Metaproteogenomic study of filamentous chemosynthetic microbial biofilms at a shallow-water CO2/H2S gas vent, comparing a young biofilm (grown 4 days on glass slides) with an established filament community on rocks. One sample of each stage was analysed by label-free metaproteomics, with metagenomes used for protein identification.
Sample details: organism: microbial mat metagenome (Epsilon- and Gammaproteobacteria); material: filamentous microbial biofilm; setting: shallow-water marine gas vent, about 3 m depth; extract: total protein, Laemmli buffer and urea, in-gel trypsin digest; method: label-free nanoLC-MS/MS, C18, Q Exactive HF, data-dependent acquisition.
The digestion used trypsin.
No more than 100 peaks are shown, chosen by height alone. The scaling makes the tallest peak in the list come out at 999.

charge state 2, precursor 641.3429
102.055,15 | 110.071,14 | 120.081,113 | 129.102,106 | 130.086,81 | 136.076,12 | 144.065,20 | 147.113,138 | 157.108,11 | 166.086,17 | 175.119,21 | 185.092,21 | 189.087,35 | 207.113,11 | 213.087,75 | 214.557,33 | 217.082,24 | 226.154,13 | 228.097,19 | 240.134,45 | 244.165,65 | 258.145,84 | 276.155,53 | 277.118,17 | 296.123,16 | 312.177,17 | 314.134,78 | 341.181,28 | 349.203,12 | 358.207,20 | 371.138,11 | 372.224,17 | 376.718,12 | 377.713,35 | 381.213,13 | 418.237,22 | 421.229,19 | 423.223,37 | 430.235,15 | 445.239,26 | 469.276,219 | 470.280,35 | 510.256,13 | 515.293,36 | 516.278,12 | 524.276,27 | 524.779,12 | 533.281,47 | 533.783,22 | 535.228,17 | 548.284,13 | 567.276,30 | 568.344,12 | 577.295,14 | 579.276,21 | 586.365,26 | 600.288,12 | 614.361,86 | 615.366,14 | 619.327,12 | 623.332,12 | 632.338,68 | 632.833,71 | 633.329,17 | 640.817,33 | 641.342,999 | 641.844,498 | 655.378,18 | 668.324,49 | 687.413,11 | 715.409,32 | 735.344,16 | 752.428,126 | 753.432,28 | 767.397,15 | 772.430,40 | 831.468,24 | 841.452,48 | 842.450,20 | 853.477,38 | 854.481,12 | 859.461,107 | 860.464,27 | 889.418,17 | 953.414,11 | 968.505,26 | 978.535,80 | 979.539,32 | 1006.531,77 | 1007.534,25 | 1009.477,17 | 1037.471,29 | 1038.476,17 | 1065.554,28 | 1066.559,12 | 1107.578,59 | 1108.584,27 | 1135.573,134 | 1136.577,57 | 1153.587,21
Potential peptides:
1. RATSVVTGSFEK, probability 99%
PTMs: none
Formula: C55H92N16O19
Precursor error: -0.9 ppm
Cleavages seen: 7 of 11
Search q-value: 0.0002
Measured neutral mass: 1280.671 Da
Assigned peaks:
immonium E 102.055
immonium F 120.081
y1-H2O 129.102
y1-NH3 130.086
y1 147.113
int TS 189.087
y2-H2O 258.145
y2 276.155
int FE 277.118
b7-H2O++ 349.203
b7++ 358.207
b8-H2O++ 377.713
b9-H2O++ 421.229
y3 423.223
b9++ 430.235
y4 510.256
b5 515.293
y5 567.276
a6 586.365
b6 614.361
b6 13C 615.366
prec-H2O++ 632.338
prec-NH3++ 632.833
prec-NH3++ 13C 633.329
prec++ 641.342
prec++ 13C 641.844
y6 668.324
a7 687.413
b7 715.409
y7 767.397
b8 772.430
a9 831.468
b9-H2O 841.452
b9-H2O 13C 842.450
b9 859.461
b9 13C 860.464
a10 978.535
a10 13C 979.539
b10 1006.531
b10 13C 1007.534
a11 1107.578
a11 13C 1108.584
b11 1135.573
b11 13C 1136.577